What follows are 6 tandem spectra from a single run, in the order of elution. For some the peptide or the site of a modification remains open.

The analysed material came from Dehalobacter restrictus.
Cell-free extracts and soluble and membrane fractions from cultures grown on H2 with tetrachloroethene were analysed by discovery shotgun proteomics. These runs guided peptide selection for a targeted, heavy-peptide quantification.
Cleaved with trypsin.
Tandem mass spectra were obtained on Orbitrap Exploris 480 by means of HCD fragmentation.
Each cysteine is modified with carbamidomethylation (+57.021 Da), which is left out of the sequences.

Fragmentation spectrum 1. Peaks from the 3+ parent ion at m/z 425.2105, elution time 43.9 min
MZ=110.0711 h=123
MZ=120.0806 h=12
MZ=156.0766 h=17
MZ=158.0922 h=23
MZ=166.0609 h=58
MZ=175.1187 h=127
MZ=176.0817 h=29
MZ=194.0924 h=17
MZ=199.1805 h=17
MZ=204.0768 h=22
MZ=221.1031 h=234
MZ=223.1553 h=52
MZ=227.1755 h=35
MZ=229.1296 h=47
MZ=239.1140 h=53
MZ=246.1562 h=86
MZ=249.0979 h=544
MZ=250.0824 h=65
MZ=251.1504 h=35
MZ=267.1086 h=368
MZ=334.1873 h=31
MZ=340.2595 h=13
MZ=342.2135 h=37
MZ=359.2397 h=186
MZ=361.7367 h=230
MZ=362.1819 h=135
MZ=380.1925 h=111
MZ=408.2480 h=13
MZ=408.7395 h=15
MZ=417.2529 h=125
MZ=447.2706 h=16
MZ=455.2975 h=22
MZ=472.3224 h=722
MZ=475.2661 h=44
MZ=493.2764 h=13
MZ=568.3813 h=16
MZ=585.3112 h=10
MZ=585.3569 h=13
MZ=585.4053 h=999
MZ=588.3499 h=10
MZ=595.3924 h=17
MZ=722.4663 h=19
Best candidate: HAGDAFPSSVTGK
Chance of being right: 60%
Lower-ranked matches: anything else (confidence 40%)
Explained peaks:
110.0711	imm. H
120.0806	imm. F

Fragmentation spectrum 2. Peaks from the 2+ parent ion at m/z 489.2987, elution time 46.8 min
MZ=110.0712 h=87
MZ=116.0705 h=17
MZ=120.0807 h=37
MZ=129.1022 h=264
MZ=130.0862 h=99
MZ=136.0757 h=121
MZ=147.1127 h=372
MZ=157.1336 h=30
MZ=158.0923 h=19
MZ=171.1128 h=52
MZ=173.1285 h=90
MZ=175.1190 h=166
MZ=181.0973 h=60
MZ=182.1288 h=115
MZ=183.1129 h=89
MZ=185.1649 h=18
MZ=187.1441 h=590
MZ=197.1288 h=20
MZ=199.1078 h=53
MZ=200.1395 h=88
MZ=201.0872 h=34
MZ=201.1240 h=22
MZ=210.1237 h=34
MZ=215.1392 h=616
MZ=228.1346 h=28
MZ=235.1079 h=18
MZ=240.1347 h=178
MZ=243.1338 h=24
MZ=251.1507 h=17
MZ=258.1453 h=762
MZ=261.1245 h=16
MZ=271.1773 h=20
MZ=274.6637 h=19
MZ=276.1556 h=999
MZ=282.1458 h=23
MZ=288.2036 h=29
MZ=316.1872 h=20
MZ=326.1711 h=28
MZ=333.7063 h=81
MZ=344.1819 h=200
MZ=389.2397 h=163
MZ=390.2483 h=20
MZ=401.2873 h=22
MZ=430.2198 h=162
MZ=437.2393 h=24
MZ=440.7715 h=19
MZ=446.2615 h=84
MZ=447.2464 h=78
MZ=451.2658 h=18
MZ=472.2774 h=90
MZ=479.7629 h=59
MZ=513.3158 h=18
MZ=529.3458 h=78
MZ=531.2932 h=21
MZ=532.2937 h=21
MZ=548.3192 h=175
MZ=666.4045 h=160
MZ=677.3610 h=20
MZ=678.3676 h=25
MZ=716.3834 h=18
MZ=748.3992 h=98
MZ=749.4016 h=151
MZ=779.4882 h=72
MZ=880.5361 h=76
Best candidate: PTIHQLIR
Chance of being right: 90%
Lower-ranked matches: nothing close
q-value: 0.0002
Explained peaks:
110.0712	imm. H
158.0923	y1-17
171.1128	a2
175.1190	y1
181.0973	b2-18
199.1078	b2
271.1773	y2-17
288.2036	y2
333.7063	y5^2
390.2483	y6^2
401.2873	y3
440.7715	y7^2
529.3458	y4
666.4045	y5
779.4882	y6
880.5361	y7
Likely co-fragmented peptide: QVAEPYIR (2+), giving b2 228.1346, y3 451.2658, y4 548.3192, y5 677.3610, y6 748.3992

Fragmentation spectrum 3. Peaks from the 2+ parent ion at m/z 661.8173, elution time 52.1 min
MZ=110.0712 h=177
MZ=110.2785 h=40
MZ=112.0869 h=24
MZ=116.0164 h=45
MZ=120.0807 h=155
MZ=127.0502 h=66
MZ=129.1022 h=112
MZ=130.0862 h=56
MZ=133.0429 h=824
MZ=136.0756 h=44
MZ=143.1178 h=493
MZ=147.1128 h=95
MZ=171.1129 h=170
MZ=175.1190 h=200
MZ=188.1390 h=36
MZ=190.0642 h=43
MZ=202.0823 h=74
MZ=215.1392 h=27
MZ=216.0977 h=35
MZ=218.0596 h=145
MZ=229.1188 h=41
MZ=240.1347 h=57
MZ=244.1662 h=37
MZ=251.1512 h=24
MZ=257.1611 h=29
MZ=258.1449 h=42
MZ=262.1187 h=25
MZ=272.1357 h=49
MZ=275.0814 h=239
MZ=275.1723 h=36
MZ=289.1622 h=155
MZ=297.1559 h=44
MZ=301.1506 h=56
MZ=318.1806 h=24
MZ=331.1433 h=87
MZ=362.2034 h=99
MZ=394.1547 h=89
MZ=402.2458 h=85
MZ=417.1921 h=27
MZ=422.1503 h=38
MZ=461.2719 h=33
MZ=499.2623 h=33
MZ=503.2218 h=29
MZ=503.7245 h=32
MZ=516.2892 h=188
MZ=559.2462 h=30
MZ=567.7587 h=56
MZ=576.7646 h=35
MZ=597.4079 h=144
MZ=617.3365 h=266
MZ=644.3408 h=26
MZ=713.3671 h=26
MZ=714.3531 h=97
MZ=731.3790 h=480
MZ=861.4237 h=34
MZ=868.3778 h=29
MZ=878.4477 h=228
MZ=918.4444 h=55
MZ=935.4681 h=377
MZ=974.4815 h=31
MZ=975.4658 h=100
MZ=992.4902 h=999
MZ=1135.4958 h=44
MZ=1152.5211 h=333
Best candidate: GLCGGFNTNLNR
Chance of being right: 99%
Lower-ranked matches: nothing close
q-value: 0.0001
Explained peaks:
112.0869	imm. R-17
120.0807	imm. F
133.0429	imm. C(cam)
143.1178	a2
171.1129	b2
175.1190	y1
190.0642	internal CG-28
216.0977	internal NT
218.0596	internal CG
262.1187	internal FN
272.1357	y2-17
275.0814	internal CGG
289.1622	y2
331.1433	b3
402.2458	y3
422.1503	internal CGGF
499.2623	y4-17
516.2892	y4
567.7587	y10-18^2
576.7646	y10^2
617.3365	y5
713.3671	y6-18
714.3531	y6-17
731.3790	y6
861.4237	y7-17
878.4477	y7
918.4444	y8-17
935.4681	y8
974.4815	y9-18
975.4658	y9-17
992.4902	y9
1135.4958	y10-17
1152.5211	y10

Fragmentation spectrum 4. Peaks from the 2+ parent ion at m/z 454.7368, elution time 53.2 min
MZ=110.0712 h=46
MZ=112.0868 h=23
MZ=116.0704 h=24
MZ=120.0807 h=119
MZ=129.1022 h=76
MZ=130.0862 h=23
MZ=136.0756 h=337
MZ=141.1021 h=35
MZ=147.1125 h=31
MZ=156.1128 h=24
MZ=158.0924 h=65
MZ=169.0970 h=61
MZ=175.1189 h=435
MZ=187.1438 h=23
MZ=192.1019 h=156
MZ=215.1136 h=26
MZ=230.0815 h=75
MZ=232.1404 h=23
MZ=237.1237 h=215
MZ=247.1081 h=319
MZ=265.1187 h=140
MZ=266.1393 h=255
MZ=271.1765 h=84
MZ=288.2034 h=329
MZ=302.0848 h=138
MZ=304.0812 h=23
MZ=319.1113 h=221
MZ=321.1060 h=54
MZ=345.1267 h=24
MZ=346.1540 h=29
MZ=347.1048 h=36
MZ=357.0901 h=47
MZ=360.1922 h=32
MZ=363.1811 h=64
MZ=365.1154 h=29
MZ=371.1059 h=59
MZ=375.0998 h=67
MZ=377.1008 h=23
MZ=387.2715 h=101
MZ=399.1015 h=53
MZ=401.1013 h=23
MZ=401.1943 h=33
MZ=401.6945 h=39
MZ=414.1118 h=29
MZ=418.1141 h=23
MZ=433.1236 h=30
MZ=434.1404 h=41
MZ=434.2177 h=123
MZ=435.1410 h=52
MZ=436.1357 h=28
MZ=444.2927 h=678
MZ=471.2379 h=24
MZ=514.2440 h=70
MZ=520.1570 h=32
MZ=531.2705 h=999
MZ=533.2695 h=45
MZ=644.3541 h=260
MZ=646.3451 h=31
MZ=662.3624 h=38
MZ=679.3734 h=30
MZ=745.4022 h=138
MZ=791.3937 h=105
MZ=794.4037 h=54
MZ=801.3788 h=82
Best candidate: YTLPAMGR
Chance of being right: 99%
Lower-ranked matches: nothing close
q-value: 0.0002
Explained peaks:
112.0868	imm. R-17
136.0756	imm. Y
141.1021	internal PA-28
158.0924	y1-17
169.0970	internal PA
175.1189	y1
215.1136	y2-17
232.1404	y2
237.1237	a2
247.1081	b2-18
265.1187	b2
266.1393	y5^2
346.1540	y3-17
360.1922	b3-18
363.1811	y3
434.2177	y4
514.2440	y5-17
531.2705	y5
644.3541	y6
745.4022	y7

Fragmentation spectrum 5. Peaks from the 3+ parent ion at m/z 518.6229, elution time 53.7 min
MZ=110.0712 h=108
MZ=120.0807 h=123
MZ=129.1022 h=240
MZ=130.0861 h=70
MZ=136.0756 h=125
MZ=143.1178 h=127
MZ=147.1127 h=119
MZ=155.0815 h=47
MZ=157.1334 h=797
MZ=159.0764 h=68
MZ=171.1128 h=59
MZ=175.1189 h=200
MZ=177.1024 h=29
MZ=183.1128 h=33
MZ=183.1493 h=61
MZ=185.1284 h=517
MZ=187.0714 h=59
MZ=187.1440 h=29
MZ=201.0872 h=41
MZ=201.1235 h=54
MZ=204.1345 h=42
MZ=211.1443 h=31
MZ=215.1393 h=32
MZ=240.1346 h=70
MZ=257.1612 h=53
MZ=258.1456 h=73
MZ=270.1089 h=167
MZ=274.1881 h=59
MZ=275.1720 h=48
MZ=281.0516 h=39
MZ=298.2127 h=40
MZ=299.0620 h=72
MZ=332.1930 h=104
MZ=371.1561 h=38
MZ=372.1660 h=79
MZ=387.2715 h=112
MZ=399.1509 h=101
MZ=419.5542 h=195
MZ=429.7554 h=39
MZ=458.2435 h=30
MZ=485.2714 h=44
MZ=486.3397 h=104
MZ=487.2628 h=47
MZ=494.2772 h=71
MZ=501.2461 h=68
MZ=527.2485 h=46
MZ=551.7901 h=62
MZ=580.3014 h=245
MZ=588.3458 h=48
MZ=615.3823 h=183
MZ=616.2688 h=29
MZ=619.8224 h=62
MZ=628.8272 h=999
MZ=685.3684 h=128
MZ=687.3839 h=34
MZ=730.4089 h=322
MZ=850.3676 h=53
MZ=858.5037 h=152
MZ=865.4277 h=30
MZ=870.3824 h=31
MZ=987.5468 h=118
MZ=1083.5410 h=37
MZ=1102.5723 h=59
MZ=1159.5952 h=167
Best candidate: AILPGDEKDEVIVR
Chance of being right: 99%
Lower-ranked matches: nothing close
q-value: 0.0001
Explained peaks:
155.0815	internal PG
157.1334	a2
175.1189	y1
183.1493	internal LP-28
185.1284	b2
211.1443	internal LP
240.1346	internal EK-18
257.1612	y2-17
258.1456	internal EK
270.1089	internal PGD
274.1881	y2
298.2127	b3
387.2715	y3
399.1509	internal PGDE
419.5542	y11^3
429.7554	y7^2
485.2714	y8-18^2
486.3397	y4
494.2772	y8^2
527.2485	internal PGDEK
551.7901	y9^2
580.3014	y10^2
615.3823	y5
619.8224	y11-18^2
628.8272	y11^2
685.3684	y12^2
730.4089	y6
858.5037	y7
987.5468	y8
1102.5723	y9
1159.5952	y10

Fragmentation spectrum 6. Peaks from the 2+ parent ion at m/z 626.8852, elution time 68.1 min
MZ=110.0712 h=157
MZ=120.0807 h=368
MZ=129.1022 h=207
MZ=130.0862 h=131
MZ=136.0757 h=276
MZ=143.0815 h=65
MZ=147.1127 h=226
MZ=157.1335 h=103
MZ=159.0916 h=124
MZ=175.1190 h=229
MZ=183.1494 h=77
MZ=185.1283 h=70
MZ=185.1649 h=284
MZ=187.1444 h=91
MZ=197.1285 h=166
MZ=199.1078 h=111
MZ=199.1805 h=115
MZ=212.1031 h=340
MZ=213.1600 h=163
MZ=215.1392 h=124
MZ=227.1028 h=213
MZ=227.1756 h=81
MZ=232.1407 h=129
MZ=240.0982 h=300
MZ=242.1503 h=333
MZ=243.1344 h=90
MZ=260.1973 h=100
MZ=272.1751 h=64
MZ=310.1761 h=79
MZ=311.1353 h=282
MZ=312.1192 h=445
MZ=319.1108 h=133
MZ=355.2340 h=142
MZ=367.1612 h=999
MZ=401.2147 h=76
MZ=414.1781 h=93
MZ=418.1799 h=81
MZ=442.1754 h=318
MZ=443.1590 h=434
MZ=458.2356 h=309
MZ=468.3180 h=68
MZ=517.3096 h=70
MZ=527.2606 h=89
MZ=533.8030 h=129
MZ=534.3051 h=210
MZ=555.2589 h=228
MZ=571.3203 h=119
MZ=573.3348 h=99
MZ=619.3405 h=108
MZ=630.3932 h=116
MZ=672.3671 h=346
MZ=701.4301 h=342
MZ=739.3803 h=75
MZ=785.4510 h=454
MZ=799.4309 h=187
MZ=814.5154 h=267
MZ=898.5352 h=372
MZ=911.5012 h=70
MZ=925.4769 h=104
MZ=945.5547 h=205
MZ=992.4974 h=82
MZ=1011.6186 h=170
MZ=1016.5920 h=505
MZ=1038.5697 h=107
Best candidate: AAVLLITLGPER
Chance of being right: 99%
Lower-ranked matches: nothing close
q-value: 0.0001
Explained peaks:
143.0815	b2
175.1190	y1
242.1503	b3
355.2340	b4
401.2147	y3
458.2356	y4
468.3180	b5
571.3203	y5
672.3671	y6
785.4510	y7
898.5352	y8
1011.6186	y9